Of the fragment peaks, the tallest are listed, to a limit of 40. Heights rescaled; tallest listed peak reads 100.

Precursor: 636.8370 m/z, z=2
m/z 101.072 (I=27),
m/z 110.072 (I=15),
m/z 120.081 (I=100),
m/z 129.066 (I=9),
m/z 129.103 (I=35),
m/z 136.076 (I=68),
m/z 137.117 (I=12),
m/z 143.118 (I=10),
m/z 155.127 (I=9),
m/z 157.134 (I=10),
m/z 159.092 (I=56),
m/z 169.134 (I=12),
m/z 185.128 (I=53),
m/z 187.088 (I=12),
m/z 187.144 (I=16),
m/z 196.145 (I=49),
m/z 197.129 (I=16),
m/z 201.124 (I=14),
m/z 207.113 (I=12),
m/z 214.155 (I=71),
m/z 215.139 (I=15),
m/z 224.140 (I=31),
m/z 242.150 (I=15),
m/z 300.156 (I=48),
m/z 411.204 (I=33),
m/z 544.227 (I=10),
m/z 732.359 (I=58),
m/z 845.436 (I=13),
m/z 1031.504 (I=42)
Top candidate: QIWLGLFDDR[Label:13C(6)15N(4)], 99%
PTMs: a heavy SILAC label on R10 | Calculated monoisotopic mass: 1271.6538 Da | Share of listed intensity explained: 63% | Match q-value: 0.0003 | Protein: Arf-GAP domain and FG repeat-containing protein 1 (AGFG1, P52594) | Protein positions: 91-100
Annotated peaks: 101.072 a1 | 120.081 F immonium | 159.092 W immonium | 185.128 y1 | 214.155 a2 | 224.140 b2-18 | 242.150 b2 | 300.156 y2 | 411.204 b3-17 | 732.359 y6 | 845.436 y7 | 1031.504 y8

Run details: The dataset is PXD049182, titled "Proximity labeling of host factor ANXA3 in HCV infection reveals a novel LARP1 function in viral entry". Proteolysis: trypsin. Instrument used: Q Exactive. Fragmentation used: HCD.